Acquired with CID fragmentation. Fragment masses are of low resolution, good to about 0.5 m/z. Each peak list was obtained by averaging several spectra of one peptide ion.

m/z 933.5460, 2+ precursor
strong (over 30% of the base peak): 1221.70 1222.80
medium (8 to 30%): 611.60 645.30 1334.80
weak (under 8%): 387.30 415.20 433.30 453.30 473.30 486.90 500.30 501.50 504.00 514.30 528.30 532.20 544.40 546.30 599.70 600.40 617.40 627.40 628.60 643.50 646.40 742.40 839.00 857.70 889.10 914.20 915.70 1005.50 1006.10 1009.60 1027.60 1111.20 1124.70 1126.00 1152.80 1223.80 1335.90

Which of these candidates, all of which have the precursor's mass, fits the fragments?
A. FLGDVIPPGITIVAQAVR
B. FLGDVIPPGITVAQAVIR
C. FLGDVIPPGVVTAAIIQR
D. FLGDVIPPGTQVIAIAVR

Chosen: A (FLGDVIPPGITIVAQAVR). Count of matched b and y ions: 17 for A, 14 for B, 12 for C and 12 for D.

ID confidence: secure, 99%
What each peak is:
1221.70  y12
1222.80  y12 M+1
611.60  y12^2
645.30  b6
1334.80  y13
627.40  b6-H2O
617.40  a6
532.20  b5
646.40  b6 M+1
857.70  y8
1335.90  y13 M+1
1124.70  y11
433.30  b4
628.60  b6-H2O M+1